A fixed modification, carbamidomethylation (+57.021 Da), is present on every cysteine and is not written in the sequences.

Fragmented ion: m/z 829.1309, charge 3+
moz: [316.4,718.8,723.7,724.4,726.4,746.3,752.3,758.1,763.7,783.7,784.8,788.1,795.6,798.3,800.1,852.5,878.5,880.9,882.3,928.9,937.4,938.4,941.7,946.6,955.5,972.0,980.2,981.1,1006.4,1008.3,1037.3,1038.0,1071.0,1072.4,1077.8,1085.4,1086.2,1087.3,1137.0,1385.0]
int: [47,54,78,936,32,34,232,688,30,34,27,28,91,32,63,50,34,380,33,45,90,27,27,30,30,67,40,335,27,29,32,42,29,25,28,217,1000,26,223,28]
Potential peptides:
  DVTPLSLGIETLGGVFTRLINRN [fairly confident, 90%]
Mods: none; Theoretical neutral mass: 2484.3700 Da; Precursor mass error: +0.3 ppm; Matched intensity: 49%; Cleavages seen: 7 of 22; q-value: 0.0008
Annotated peaks: 795.6 is y14(2+), 852.5 is y15(2+), 880.9 is y16(2+), 937.4 is y17(2+), 1037.3 is y19(2+), 1085.4 is y20(2+), 724.4 is y20(3+), 758.1 is y21(3+), 316.4 is b3, 726.4 is b7, 783.7 is b8

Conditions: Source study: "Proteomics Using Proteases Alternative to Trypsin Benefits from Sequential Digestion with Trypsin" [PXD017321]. The biological material was derived from Schizosaccharomyces pombe OY26. The study compares proteases alternative to trypsin (elastase, AspN, GluC, chymotrypsin, proteinase K), alone or in sequential digestion with trypsin, for protein identification and sequence coverage in fission yeast whole cell lysates. The runs deposited here are replicate digests of one lysate with AspN or GluC. Conditions of this sample: strain: oy26; material: whole cell lysate; extract: in-gel digest with AspN. Enzyme: Asp-N. Instrument: LTQ Orbitrap Elite (fragmentation by CID). Fragment masses are of low resolution, good to about 0.5 m/z.